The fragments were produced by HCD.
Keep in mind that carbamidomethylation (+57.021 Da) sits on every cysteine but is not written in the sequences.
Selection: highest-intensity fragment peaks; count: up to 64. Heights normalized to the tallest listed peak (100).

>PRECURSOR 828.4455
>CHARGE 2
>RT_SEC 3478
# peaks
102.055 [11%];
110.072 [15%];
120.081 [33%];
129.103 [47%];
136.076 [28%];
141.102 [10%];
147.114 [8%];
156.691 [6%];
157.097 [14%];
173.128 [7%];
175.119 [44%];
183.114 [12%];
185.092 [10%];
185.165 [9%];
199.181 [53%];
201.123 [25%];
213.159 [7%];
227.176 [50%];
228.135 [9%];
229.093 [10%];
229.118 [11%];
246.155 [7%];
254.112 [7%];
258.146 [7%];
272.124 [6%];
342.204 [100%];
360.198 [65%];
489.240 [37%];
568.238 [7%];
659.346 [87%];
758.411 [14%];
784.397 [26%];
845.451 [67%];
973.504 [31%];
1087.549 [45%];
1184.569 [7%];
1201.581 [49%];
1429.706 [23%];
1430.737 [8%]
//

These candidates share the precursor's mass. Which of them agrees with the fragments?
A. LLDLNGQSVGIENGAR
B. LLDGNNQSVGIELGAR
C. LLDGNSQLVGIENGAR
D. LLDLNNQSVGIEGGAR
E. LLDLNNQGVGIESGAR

Candidate D.

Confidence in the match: fairly high, 90%
Fragment assignments:
* 175.119 = y1+
* 246.155 = y2+
* 360.198 = y4+
* 489.240 = y5+
* 659.346 = y7+
* 758.411 = y8+
* 845.451 = y9+
* 973.504 = y10+
* 1087.549 = y11+
* 1201.581 = y12+
* 1429.706 = y14+
* 227.176 = b2+
* 342.204 = b3+
* 1184.569 = y12-NH3+
* 199.181 = a2+
* 129.103 = int(VG-CO)
* 157.097 = int(VG)
* 201.123 = int(LD-CO)
* 228.135 = int(LN)
* 229.093 = int(NN)
* 229.118 = int(LD)
* 102.055 = immonium E